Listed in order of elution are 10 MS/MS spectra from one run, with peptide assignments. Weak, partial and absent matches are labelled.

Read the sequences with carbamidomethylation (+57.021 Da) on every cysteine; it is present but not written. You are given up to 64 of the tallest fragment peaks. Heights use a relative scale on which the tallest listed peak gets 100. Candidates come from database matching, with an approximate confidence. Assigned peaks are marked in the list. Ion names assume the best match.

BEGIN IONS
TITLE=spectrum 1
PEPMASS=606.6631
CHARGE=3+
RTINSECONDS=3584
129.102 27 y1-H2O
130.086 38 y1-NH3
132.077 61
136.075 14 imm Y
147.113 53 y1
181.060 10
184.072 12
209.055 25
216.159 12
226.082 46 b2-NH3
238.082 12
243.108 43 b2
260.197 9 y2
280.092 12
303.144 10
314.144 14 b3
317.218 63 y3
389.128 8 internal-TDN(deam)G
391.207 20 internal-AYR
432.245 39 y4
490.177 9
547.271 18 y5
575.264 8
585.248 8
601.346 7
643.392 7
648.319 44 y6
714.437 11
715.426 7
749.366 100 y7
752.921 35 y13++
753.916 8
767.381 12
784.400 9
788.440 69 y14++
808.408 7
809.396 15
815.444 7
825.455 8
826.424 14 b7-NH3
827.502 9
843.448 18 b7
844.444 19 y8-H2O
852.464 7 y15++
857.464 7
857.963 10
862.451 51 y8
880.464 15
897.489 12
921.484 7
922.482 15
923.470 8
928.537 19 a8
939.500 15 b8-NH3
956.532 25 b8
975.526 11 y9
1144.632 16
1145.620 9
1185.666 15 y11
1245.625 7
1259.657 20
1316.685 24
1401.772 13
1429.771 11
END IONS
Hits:
1. NQAYRPLLLTTDN(deam)GIK - 99%
Theoretical neutral mass: 1816.9683 Da
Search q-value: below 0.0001

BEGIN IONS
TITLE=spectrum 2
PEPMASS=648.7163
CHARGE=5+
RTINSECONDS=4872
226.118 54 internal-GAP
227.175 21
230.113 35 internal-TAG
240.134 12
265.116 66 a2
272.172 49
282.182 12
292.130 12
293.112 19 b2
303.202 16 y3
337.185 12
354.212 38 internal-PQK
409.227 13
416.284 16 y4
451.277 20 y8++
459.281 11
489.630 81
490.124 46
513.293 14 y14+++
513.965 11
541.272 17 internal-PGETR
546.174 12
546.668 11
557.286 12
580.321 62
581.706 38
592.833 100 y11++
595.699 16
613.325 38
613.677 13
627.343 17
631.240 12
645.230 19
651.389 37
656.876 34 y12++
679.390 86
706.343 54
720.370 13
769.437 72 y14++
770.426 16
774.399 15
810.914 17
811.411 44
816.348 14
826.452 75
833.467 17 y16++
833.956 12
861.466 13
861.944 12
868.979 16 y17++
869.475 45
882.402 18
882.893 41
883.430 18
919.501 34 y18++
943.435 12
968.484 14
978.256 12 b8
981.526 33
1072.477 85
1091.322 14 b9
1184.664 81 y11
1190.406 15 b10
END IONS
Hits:
1. YEDCADADLVVITAGAPQKPGETRLDLVGK + a calcium ion in place of two protons (+37.947 Da) (site open) - 40%
2. other - 60%

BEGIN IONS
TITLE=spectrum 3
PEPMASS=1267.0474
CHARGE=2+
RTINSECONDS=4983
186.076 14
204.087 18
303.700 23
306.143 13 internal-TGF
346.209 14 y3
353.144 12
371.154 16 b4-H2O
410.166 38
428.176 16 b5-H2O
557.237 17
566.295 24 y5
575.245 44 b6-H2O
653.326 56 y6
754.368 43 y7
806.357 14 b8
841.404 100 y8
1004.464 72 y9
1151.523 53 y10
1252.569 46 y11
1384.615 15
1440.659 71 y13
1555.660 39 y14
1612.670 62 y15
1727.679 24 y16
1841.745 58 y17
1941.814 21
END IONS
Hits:
1. EASTGFVNDGN(deam)GMTFYSTSGYQAK - 95%
Theoretical neutral mass: 2532.0751 Da
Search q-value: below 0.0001

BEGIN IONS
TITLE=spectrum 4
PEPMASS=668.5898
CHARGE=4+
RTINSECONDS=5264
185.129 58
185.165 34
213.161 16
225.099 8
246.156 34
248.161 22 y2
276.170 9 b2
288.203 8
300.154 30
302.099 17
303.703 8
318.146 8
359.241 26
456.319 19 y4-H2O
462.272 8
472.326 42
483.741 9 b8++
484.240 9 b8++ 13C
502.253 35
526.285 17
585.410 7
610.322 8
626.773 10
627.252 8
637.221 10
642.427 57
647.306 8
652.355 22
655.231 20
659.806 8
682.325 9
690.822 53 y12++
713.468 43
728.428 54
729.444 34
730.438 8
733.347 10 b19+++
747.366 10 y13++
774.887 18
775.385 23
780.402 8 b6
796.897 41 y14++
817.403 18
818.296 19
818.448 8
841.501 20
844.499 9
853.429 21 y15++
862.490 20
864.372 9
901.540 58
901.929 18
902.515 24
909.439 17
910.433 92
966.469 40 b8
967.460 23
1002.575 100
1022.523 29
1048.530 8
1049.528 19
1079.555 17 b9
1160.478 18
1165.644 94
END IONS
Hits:
1. FKNKDFDAIVIPGYYTETGLITK + a calcium ion in place of two protons (+37.947 Da) (site open) - 40%
2. other - 60%

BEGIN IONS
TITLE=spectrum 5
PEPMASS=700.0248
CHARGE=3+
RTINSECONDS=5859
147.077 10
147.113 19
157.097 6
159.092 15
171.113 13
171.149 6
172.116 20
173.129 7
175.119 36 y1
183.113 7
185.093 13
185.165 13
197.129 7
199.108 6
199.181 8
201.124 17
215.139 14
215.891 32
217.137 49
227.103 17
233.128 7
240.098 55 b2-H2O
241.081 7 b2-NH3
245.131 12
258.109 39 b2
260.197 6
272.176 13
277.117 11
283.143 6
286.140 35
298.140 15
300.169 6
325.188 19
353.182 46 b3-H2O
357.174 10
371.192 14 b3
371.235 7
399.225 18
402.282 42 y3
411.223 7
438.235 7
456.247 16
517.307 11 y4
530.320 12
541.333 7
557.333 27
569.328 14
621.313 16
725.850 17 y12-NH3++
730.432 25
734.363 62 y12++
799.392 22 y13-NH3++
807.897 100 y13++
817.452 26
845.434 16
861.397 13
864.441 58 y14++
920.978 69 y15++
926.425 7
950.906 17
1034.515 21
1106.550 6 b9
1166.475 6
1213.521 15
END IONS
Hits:
1. EQLIFPEINFDNVDKVR plus a sodium ion in place of a proton (+21.982 Da), site not determined - 90%

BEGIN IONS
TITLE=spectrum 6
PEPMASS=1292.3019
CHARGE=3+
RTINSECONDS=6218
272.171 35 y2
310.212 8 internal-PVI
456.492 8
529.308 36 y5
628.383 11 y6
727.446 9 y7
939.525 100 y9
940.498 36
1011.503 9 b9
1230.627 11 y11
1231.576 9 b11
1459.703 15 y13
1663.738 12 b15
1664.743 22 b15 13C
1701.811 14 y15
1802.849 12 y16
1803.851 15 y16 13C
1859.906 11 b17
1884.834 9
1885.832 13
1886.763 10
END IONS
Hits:
1. FDIDAIHQAGYTTETPVIVTNQNDYQPDVVGSLPR selected as M+1 - 80%
2. FDIDAIHQAGYTTETPVIVTN(deam)QNDYQPDVVGSLPR - 5%
3. other - 15%
The 1 Da shift has two readings: isotope or deamidation.

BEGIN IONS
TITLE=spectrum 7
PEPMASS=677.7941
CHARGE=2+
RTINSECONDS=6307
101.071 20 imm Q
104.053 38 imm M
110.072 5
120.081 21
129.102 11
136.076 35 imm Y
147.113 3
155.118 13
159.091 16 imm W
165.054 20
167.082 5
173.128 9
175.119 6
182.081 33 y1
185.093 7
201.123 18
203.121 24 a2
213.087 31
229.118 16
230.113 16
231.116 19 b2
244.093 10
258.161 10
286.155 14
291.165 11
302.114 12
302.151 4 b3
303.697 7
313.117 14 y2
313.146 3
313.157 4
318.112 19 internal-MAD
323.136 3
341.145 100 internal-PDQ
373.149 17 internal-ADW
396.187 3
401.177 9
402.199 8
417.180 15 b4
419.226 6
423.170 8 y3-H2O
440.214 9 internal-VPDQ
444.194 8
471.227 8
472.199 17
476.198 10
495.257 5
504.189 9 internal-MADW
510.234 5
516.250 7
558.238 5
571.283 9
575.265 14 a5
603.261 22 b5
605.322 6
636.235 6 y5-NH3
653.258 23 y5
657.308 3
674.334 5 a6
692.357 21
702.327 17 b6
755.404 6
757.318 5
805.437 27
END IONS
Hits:
1. VMADWVPDQMY - 99%
Theoretical neutral mass: 1353.5733 Da
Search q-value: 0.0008

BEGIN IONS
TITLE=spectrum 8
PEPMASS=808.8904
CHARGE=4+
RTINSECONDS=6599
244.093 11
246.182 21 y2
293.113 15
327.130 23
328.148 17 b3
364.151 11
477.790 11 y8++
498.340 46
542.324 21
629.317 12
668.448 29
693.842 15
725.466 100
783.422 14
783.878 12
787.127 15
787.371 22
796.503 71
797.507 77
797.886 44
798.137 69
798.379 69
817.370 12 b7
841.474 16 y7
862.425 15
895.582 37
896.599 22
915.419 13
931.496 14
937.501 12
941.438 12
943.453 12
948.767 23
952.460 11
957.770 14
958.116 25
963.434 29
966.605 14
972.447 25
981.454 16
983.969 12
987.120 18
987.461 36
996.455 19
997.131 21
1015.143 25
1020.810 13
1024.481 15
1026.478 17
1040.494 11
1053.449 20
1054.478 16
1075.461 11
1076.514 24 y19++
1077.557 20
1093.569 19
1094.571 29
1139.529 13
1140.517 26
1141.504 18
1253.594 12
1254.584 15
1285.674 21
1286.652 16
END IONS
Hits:
1. TPEVDQFYTPLLSSTMVSDELERPNVVK plus a calcium ion in place of two protons (+37.947 Da), site not determined - 40%
2. other - 60%

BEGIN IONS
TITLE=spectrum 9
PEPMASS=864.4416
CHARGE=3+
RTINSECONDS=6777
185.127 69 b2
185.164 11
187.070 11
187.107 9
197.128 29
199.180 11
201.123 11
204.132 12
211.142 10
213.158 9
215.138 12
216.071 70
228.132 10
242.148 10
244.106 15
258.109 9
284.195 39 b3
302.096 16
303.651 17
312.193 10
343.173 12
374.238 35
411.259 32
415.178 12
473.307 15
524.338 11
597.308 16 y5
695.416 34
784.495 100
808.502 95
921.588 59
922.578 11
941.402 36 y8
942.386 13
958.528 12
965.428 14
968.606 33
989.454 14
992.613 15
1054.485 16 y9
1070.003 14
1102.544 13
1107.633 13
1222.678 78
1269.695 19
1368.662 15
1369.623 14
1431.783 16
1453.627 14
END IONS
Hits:
1. IAVLGPGSWGTALSQVLNDN(deam)GHEVR - 80%
2. IAVLGPGSWGTALSQVLN(deam)DNGHEVR - 10%
Too few site-determining ions to place the modification firmly.

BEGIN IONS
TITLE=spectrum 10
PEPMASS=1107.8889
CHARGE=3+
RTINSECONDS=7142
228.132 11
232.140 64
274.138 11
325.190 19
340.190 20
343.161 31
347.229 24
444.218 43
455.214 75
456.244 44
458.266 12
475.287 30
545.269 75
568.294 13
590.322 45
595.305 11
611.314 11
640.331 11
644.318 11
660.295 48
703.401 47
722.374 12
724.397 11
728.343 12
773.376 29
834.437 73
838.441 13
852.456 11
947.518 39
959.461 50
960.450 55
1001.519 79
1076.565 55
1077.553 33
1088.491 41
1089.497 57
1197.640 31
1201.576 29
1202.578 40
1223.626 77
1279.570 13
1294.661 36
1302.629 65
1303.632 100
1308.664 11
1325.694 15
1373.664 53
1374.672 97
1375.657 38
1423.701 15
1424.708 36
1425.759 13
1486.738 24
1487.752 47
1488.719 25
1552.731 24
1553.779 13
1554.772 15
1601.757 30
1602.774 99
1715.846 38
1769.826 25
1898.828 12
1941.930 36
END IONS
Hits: unassigned

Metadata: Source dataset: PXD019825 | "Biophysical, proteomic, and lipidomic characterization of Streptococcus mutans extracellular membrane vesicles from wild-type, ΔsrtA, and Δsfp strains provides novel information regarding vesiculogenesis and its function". The sample derives from Streptococcus mutans serotype C. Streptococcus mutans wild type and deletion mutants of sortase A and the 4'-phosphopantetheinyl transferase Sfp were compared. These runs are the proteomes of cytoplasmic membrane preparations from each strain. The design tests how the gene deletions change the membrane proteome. Conditions of this sample: material: cytoplasmic membrane; medium: Terleckyj defined medium; genotype: srtA deletion. The enzyme used for digestion was trypsin. Spectra from Q Exactive HF.